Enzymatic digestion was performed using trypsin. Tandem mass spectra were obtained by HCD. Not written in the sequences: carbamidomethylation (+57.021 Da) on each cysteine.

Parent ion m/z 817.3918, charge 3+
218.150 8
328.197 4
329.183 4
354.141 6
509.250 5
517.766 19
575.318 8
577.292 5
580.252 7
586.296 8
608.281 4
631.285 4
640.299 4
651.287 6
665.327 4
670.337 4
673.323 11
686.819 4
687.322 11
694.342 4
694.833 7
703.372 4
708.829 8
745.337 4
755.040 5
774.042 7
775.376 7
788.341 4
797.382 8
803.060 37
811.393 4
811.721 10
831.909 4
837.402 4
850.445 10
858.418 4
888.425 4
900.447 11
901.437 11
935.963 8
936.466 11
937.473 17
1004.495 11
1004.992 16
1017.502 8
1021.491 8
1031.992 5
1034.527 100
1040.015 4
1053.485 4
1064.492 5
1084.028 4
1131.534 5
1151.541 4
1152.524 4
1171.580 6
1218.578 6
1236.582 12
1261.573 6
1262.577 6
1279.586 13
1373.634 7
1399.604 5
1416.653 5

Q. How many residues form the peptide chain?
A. 22 residues.

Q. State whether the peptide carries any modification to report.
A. Yes, it is modified: carbamylation on the N-terminus.

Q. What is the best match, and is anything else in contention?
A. (carb)-SGPSAHAHLYSQHPSFQTQQAK
Match confidence: 99%

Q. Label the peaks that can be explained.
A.
y9	1034.527
y9^2+	517.766
y8	937.473
y17^2+ isotope	1004.992
b12	1279.586
y15^2+	900.447
y16^2+ isotope	936.466
b9	901.437
y17^2+	1004.495
y7	850.445
precursor-17^3+	811.721
y5	575.318
y16^2+	935.963
y2	218.150
b13^2+	708.829
y10^2+	586.296
y9-17	1017.502
y13^2+	775.376
y21^3+	774.042
b6	580.252
b7	651.287
b12-17	1262.577
b4-18	354.141
y10	1171.580
b12-18	1261.573
y9-17^2+	509.250
y10-18^2+	577.292
y20^3+	755.040
b13-17	1399.604
b13	1416.653
b10	1064.492
y6	703.372
b11	1151.541
b12^2+	640.299
b8	788.341
b12-18^2+	631.285
y3-17	329.183
precursor-18^3+	811.393
y14^2+	831.909
y3-18	328.197
y18^2+	1040.015
b21^2+	1152.524